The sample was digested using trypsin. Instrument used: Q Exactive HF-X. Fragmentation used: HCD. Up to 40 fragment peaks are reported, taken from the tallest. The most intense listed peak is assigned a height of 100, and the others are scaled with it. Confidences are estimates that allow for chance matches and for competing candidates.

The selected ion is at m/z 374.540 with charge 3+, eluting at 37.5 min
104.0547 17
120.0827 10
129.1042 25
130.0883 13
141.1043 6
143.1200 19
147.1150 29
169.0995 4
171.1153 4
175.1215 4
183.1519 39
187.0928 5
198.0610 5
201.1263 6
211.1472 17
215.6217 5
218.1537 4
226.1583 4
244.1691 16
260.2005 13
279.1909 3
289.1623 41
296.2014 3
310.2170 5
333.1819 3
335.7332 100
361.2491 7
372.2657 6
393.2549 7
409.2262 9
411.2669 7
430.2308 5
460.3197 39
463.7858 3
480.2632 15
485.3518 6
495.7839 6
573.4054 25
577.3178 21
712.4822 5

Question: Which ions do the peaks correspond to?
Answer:
- y1, 147.1150
- y2, 244.1691
- y3, 372.2657
- y4, 485.3518
- y6, 712.4822
- y8 2+, 495.7839
- y1-H2O, 129.1042
- y1-NH3, 130.0883
- y2-H2O, 226.1583
- y8-CH4SO 2+, 463.7858
- immonium M, 104.0547

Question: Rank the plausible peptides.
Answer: MMM(ox)NLLKPK (very likely, 85%); MM(ox)MNLLKPK (long shot, 10%)

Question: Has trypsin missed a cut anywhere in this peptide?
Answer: Missed sites: 0.

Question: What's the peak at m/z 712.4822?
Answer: The signal at m/z 712.4822 is annotated y6: the last 6 residues (NLLKPK), charge 1+.

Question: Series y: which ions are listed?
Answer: y1, y2, y3, y4, y6 and y8.

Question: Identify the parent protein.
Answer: Ribonuclease J (rnjB, A0A1D2KR52, Brochothrix thermosphacta), residues 378 to 386.